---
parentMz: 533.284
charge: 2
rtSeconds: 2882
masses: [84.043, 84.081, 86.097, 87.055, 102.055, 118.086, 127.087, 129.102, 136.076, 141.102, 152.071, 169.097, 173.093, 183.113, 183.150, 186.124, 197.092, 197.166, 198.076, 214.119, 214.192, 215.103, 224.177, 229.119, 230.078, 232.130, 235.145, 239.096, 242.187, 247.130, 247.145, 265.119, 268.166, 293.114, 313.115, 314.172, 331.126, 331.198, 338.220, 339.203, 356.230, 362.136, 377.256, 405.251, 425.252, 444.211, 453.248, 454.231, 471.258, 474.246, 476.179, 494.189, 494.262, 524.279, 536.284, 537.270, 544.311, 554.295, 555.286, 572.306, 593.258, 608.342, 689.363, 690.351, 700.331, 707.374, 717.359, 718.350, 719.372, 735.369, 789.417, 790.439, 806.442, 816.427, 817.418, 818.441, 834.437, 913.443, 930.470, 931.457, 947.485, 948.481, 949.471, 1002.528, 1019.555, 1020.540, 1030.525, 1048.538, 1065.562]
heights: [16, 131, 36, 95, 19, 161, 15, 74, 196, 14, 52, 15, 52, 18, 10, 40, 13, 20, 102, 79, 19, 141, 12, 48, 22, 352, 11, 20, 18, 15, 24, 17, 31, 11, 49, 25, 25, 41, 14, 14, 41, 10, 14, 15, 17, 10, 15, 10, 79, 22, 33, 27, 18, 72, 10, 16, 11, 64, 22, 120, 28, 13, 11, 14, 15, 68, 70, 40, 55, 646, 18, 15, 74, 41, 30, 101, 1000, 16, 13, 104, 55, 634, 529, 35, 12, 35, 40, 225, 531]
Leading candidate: KLNDTYVNV, 0.99
Modifications: none
Monoisotopic mass: 1064.5502 Da
Matched intensity: 72%
Bonds covered: 7 of 8
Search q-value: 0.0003
Measured neutral mass: 1064.553 Da
Fragment ions: 84.081 immonium K-17, 86.097 immonium L/I, 87.055 immonium N, 118.086 y1, 136.076 immonium Y, 214.119 y2-18, 214.192 a2, 215.103 y2-17, 224.177 b2-18, 230.078 int ND, 232.130 y2, 242.187 b2, 265.119 int TY, 313.115 int NDT-18, 314.172 y3-17, 331.126 int NDT, 331.198 y3, 338.220 b3-18, 339.203 b3-17, 356.230 b3, 444.211 int LNDT, 453.248 b4-18, 454.231 b4-17, 471.258 b4, 494.189 int NDTY, 494.262 y4, 524.279 p-18^2+, 544.311 a5, 554.295 b5-18, 572.306 b5, 707.374 a6, 717.359 b6-18, 735.369 b6, 806.442 a7, 816.427 b7-18, 817.418 b7-17, 834.437 b7, 930.470 b8-18, 931.457 b8-17, 948.481 b8, 1065.562 p
Likely interfering peptide: KIYEGQVEV (2+, m/z 532.79): 247.130 y2, 405.251 b3, 719.372 b6, 818.441 b7, 947.485 b8

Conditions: The specimen is from Homo sapiens. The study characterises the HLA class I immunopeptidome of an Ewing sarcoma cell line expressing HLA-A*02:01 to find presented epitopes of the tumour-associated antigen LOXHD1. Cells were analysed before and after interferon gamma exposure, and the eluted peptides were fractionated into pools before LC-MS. Conditions of this sample: run type: fraction series; strain: SK-N-MC expressing HLA-A*02:01; material: cells; health: Ewing sarcoma; treatment: untreated; extract: HLA class I peptides (bb7.2 immunoprecipitation); fraction: 6. The peptides were measured without protease digestion. Measured on Orbitrap Fusion.